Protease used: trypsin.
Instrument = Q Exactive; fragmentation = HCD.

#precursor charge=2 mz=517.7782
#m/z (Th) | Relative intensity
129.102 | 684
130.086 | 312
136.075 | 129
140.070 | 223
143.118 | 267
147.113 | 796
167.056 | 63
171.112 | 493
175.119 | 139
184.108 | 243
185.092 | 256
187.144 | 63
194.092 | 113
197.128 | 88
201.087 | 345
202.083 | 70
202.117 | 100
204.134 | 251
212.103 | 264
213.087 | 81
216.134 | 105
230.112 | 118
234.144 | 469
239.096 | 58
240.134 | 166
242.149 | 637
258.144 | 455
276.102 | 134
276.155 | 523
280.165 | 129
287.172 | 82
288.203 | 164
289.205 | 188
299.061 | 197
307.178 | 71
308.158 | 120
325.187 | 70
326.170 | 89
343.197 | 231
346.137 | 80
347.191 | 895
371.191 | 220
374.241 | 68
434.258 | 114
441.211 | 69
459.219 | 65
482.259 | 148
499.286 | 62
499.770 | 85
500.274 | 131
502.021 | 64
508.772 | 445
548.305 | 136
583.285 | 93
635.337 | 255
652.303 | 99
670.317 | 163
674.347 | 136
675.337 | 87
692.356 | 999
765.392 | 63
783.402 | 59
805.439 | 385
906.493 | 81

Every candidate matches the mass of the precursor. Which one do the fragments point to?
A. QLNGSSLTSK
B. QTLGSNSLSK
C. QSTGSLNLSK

Option B. Looking at matched b and y ions, we get 4 for A, 10 for B and 3 for C.

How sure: almost certain
Fragment ions: y7 at 692.36, y1 at 147.11, y1-H2O at 129.10, y2 at 234.14, int LGS at 258.14, prec-H2O 2+ at 508.77, y8 at 805.44, y1-NH3 at 130.09, b2-H2O at 212.10, y6 at 635.34, b3 at 343.20, int LGS-H2O at 240.13, b7-H2O at 670.32, y7-H2O at 674.35, y5 at 548.31, b2 at 230.11, y4 at 434.26, y2-H2O at 216.13, a2 at 202.12, b6-H2O at 583.29, b3-NH3 at 326.17, y7-NH3 at 675.34, y9 at 906.49, b2-NH3 at 213.09, int GSNS at 346.14, b3-H2O at 325.19, b8-H2O at 783.40